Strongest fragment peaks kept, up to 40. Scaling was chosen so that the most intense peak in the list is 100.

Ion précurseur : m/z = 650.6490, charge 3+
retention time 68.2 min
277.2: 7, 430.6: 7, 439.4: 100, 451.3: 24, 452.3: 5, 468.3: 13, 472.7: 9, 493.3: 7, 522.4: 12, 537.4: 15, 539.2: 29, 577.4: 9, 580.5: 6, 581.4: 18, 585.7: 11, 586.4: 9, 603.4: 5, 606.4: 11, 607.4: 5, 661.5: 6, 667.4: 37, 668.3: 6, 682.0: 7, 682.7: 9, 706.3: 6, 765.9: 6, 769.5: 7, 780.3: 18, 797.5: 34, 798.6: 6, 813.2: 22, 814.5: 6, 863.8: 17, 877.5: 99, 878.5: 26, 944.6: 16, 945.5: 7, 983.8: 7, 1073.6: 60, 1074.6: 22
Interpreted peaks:
539.2: y4
667.4: y5
780.3: y6
877.5: y7
439.4: y7++
577.4: y9++
468.3: b1
581.4: b2
797.5: b4
944.6: b5
1073.6: b6
537.4: b6++
585.7: b7++
706.3: b9++
668.3: y5 M+1
798.6: b4 M+1
878.5: y7 M+1
945.5: b5 M+1
1074.6: b6 M+1
Ranked matches:
1) [+304.2054]-YLTDFEPIQC[+57.0215]M[+15.9949]GR | confident
PTMs: an iTRAQ 8-plex tag on the N-terminus, carbamidomethylation on C10 and oxidation on M11
Elemental formula: C78[13C]7H132N21[15N]O26S2
Monoisotopic mass: 1948.9330 Da
Intensity explained: 73%
Backbone bonds with an ion: 8 of 12
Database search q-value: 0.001
Stretches of unproven order: T3-D4, C10-R13

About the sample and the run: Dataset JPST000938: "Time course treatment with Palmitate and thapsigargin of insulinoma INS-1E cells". Sampled organism(s): Rattus rattus. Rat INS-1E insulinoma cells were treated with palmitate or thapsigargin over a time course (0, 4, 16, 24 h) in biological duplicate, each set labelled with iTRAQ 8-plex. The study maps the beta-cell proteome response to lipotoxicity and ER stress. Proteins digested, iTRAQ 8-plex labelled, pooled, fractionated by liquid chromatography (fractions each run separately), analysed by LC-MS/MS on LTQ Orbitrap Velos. Digestion of the proteins employed trypsin. Run on LTQ Orbitrap Velos, fragmented with CID. Fragments were measured at unit resolution, so match them within 0.5 m/z.